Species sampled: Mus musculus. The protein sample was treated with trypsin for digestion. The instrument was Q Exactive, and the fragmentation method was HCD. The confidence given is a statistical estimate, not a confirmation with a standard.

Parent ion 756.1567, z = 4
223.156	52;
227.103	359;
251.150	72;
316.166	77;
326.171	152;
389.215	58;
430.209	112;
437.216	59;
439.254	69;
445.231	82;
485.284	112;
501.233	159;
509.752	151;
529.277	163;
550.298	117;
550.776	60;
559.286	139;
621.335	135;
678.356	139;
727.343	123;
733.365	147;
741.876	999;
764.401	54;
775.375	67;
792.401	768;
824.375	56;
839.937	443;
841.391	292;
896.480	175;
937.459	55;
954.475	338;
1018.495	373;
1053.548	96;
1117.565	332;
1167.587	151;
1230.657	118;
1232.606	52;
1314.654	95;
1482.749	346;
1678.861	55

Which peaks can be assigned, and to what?
a2 223.156, internal-PE 227.103, b2 251.150, internal-PAF 316.166, internal-PEV 326.171, y4 389.215, internal-PAFN 430.209, b4 437.216, internal-PEVI 439.254, b9++ 445.231, b10-NH3++ 501.233, b10++ 509.752, internal-PAFNV 529.277, b5 550.298, b11-NH3++ 550.776, b11++ 559.286, b6 621.335, b7 678.356, y8 727.343, y15-NH3++ 733.365, y15++ 741.876, a8 764.401, b8-NH3 775.375, b8 792.401, y17++ 839.937, y9 841.391, y18++ 896.480, y10 954.475, b10 1018.495, y11 1053.548, b11 1117.565, y12 1167.587, b12 1230.657, y13 1314.654, y15 1482.749, y17 1678.861

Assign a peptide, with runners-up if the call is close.
HIADLAGNPEVILPVPAFNVINGGSHAGNK
ID confidence: 0.99
Close rivals: none

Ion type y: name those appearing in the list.
y4, y8, y9, y10, y11, y12, y13, y15, y17 and y18.

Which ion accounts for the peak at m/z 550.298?
m/z 550.298 = b5; the first 5 residues (HIADL), charge 1+.